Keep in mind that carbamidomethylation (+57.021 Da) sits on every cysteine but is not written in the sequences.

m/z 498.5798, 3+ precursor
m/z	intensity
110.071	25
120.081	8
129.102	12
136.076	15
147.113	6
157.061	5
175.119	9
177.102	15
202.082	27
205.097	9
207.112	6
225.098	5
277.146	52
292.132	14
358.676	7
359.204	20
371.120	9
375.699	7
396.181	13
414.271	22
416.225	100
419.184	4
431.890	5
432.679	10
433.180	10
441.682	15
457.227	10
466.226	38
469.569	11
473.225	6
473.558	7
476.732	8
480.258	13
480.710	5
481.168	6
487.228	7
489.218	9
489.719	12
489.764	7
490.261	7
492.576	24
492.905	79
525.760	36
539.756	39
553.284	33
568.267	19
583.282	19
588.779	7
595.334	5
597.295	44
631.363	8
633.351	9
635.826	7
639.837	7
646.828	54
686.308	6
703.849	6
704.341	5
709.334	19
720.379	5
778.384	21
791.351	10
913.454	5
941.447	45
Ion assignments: 175.119 [y1 +R] | 359.204 [y3 +PS] | 416.225 [y4 +G] | 553.284 [y5 +H] | 277.146 [y5++] | 358.676 [y6++ +Y] | 597.295 [y10++] | 646.828 [y11++ +V] | 703.849 [y12++ +N] | 469.569 [y12+++] | 202.082 [b2 +SN] | 778.384 [b7] | 941.447 [b8 +Y] | 539.756 [b9++ +H] | 568.267 [b10++ +G] | 588.779 [y10-NH3++] | 913.454 [a8] | 492.576 [prec-H2O+++] | 492.905 [prec-NH3+++] | 110.071 [imm(H)] | 120.081 [imm(F)] | 136.076 [imm(Y)]
Possible sequences:
1. SNVSRSFYHGPSR (confidence 99%)
Mods: none; Matched intensity: 60%; Cleavages seen: 8 of 12; Neutral mass: 1492.718 Da; Order not shown by the fragments: S4-F7, P11-S12

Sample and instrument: Experimental condition: run type: standard. Fragmentation method: HCD. The peptides are synthetic standards.